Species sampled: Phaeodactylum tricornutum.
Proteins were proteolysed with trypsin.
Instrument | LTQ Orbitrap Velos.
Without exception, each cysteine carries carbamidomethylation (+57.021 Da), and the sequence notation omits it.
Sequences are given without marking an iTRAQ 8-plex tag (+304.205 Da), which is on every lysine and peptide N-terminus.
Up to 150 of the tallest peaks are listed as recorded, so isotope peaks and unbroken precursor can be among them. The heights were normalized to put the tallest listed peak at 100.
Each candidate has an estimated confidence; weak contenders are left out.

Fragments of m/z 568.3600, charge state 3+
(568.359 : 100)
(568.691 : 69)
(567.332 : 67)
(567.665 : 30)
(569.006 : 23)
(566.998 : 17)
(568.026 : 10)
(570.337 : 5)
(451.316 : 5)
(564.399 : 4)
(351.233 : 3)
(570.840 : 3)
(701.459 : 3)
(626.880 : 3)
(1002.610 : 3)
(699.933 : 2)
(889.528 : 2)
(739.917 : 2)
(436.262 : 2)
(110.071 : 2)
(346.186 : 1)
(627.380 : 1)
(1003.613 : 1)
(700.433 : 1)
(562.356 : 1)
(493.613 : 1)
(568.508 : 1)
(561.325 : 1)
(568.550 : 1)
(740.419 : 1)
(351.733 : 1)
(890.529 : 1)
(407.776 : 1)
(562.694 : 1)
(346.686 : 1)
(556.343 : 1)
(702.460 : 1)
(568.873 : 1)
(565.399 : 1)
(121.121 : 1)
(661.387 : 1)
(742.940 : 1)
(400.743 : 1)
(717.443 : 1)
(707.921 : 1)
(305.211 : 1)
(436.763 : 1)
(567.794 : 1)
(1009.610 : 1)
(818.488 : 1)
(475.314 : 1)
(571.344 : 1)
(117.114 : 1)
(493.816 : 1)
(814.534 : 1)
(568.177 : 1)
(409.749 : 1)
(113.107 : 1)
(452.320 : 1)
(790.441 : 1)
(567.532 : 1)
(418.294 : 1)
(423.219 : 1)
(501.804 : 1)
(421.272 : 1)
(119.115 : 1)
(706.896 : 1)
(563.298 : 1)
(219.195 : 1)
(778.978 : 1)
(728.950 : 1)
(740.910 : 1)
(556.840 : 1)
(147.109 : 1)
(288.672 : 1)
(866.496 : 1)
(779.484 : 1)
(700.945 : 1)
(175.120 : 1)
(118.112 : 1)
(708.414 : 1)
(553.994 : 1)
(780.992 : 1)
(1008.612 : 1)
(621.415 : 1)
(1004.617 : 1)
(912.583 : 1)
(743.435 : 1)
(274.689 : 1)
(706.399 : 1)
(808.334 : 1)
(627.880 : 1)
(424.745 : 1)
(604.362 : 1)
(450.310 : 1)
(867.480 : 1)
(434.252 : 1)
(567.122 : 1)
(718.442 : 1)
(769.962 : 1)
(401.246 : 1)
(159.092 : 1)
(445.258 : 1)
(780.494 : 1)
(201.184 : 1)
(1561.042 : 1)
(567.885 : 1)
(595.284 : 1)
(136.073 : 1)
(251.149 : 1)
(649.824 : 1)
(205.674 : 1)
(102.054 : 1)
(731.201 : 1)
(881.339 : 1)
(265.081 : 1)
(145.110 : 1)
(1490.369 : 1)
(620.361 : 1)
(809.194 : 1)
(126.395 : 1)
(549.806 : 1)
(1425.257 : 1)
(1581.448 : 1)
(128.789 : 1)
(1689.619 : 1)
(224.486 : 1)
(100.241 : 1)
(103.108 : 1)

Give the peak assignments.
451.32 = y1 | 564.40 = y2 | 701.46 = y3 | 351.23 = y3²⁺ | 814.53 = y4 | 407.78 = y4²⁺ | 493.82 = y6²⁺ | 434.25 = b1 | 604.36 = b3 | 717.44 = b4 | 818.49 = b5 | 889.53 = b6 | 1002.61 = b7 | 570.34 = b8²⁺ | 626.88 = b9²⁺ | 562.36 = p-H2O³⁺ | 568.36 = p³⁺ | 251.15 = int LH | 102.05 = imm E | 110.07 = imm H | 305.21 = cleaved tag | 113.11 = reporter ion | 117.11 = reporter ion | 118.11 = reporter ion | 119.12 = reporter ion | 121.12 = reporter ion | 351.73 = y3²⁺ isotope | 452.32 = y1 isotope | 562.69 = p-H2O³⁺ isotope | 565.40 = y2 isotope | 568.69 = p³⁺ isotope | 570.84 = b8²⁺ isotope | 571.34 = b8²⁺ 2nd isotope | 627.38 = b9²⁺ isotope | 627.88 = b9²⁺ 2nd isotope | 702.46 = y3 isotope | 718.44 = b4 isotope | 890.53 = b6 isotope | 1003.61 = b7 isotope | 1004.62 = b7 2nd isotope

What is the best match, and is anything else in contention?
ELGITALHIK
Conf.: confident, 99%
Alternative assignments: none

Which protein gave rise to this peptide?
40S ribosomal protein S14 (PHATRDRAFT_50886, B7FXK9), residues 81 to 90.

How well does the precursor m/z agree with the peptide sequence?
The mass error is -1.2 ppm, as the calculated m/z is 568.3607.